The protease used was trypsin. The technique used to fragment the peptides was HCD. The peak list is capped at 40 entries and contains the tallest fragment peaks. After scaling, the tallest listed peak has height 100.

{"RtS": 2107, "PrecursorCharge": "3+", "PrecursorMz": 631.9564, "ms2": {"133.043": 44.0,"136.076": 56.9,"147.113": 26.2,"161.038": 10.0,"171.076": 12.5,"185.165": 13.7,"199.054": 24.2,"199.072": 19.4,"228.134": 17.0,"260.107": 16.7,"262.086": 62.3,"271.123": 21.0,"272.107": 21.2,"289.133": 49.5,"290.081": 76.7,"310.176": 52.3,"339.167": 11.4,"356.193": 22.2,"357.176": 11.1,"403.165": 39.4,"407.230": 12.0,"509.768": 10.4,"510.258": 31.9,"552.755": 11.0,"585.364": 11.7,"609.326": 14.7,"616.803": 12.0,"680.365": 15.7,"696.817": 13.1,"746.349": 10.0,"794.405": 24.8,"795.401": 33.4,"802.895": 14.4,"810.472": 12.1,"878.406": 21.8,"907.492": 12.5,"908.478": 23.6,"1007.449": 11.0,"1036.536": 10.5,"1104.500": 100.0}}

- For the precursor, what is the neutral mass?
  1892.847 Da = 3 × (m/z − 1.00728).

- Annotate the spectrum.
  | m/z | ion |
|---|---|
| 147.113 | y1 +K |
| 310.176 | y2 +Y |
| 878.406 | y7 |
| 1007.449 | y8 +E |
| 1104.500 | y9 +P |
| 552.755 | y9(2+) |
| 616.803 | y10(2+) +K |
| 696.817 | y11(2+) +C[Carbamidomethyl] |
| 746.349 | y12(2+) +V |
| 802.895 | y13(2+) +L |
| 290.081 | b2 +C[Carbamidomethyl]E |
| 403.165 | b3 +L |
| 133.043 | a1 |
| 262.086 | a2 |
| 260.107 | internal-VC[Carbamidomethyl] |
| 289.133 | internal-C[Carbamidomethyl]K |
| 136.076 | imm(Y) |

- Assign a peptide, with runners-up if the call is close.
  C[Carbamidomethyl]ELVC[Carbamidomethyl]KPESGNFYYK
Posterior probability: 0.99
Also possible: none found

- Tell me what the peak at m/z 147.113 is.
  m/z 147.113 is assigned as y1, that is, the last residue (K), charge 1+.

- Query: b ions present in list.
  b2 and b3.

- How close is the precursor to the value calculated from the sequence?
  Calculated m/z: 631.9552; error: +1.9 ppm.